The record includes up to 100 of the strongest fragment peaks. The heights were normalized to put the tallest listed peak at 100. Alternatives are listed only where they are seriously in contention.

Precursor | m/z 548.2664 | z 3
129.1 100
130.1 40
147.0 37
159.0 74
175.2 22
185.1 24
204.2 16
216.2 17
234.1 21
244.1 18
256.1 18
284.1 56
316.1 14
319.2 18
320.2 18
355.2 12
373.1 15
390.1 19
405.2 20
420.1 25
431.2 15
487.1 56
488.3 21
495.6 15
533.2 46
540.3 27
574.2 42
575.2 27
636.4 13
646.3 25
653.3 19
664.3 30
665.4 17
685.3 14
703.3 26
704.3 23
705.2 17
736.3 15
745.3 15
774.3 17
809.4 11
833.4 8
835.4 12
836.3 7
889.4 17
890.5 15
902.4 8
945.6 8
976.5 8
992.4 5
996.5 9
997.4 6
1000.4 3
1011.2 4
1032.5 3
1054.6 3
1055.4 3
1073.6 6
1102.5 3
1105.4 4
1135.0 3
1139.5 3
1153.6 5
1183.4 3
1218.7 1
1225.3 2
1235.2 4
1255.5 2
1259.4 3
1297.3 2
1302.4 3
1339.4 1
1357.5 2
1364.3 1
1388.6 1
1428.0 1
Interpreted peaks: 147.0 y1, 204.2 y2, 390.1 y3, 487.1 y4, 244.1 y4^2+, 574.2 y5, 703.3 y6, 889.4 y7, 976.5 y8, 1073.6 y9, 1259.4 y11, 495.6 y13^3+, 129.1 y1-18, 373.1 y3-17, 685.3 y6-18, 1055.4 y9-18, 736.3 b8-18, 1139.5 b11-17, 488.3 y4 isotope
Rank 1: ASKPGEPSWESPWGK - 99%
Modified residues: none
Error: -0.8 ppm
Matched intensity: 35%
Bond coverage: 11 of 14
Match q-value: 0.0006
Measured neutral mass: 1641.777 Da

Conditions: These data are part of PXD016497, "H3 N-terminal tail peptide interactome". Derived from Xenopus laevis. Conditions of this sample: material: egg extract; extract: biotinylated H3.3 N-terminal tail peptide pull-down, streptavidin beads. The proteins underwent trypsin digestion. These are HCD spectra acquired on Orbitrap Fusion. Fragments were measured at unit resolution, so match them within 0.5 m/z.